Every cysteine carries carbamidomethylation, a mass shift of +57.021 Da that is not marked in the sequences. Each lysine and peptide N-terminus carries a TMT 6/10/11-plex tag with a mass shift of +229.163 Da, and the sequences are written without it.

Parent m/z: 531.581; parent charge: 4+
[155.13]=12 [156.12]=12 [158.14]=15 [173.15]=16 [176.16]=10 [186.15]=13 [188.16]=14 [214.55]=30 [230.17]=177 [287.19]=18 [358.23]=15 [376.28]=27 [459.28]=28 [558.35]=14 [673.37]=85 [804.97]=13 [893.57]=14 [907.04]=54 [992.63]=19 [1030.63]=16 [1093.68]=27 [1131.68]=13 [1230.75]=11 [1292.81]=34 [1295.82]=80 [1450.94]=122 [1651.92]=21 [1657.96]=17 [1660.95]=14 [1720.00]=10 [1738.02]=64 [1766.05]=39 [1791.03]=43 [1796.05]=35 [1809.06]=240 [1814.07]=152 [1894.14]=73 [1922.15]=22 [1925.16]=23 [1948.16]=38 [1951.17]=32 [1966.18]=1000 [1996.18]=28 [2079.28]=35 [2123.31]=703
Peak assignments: 230.17 -> intact tag | 287.19 -> b1 | 358.23 -> b2 | 376.28 -> y1 | 459.28 -> b3 | 558.35 -> b4 | 673.37 -> b5 | 893.57 -> y3 | 992.63 -> y4 | 1030.63 -> b6 | 1093.68 -> y5 | 1131.68 -> b7 | 1230.75 -> b8 | 1450.94 -> y6 | 2123.31 -> prec
Peptide matches: {"GATVDKTVCKK": 0.90}
Elemental formula: C82[13C]16H171N19[15N]4O25S | Measured neutral mass: 2122.295 Da | Residues whose order the peaks leave open: C9-K10

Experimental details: The sample is from Homo sapiens. Tryptic digestion, TMT 10-plex labelling of eight samples, pooling, basic reversed-phase HPLC into 12 fractions; each fraction analysed directly for proteome and after phosphopeptide enrichment; HCD on Q Exactive HF-X; MaxQuant/Andromeda peak lists. The sample: strain: iPSC line with NKX2-1 GFP and SFTPC tdTomato reporters; material: iPSC-derived alveolar epithelial type 2 cells; genotype: doxycycline-inducible KRAS G12D in AAVS1; extract: whole proteome; tmt mix: doxycycline vs vehicle. Protein cleavage by trypsin. Recorded on Q Exactive HF-X. Peaks come from MaxQuant's processed lists, in which most multiply charged fragments are given as 1+.